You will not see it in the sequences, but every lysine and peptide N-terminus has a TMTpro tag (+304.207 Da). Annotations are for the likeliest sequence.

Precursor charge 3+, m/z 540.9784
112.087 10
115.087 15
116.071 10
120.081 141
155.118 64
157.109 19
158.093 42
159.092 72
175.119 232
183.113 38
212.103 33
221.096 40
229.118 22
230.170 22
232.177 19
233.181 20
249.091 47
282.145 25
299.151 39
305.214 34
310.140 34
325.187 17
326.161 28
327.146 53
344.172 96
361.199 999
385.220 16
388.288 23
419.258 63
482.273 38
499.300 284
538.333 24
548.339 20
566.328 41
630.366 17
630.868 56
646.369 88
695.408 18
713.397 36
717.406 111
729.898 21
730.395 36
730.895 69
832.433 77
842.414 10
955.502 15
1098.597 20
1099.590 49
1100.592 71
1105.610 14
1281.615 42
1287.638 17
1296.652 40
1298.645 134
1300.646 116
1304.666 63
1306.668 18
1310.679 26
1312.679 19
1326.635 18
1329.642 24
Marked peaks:
ion	m/z
y1	175.119
y2	361.199
b1	419.258
b2	566.328
b3	713.397
b5^2	630.868
y1-H2O	157.109
y1-NH3	158.093
y2-NH3	344.172
a2	538.333
internal KD	548.339
internal FKD	695.408
imm(R-NH3)	112.087
imm(F)	120.081
imm(W)	159.092
cleaved tag	305.214
Match: NFFKDWR
Chance of being right: 98%
Molecular formula: C65[13C]14H115N15[15N]4O17 | Precursor mass error: +4.0 ppm | Share of listed intensity explained: 49% | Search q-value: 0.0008 | Species: Mus musculus | Order not fixed by the main ion series: K4-D5

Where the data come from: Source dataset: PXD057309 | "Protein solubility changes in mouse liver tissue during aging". The sample originates from Mus musculus. Digestion: trypsin. The instrument was Orbitrap Exploris 480, and the fragmentation method was HCD.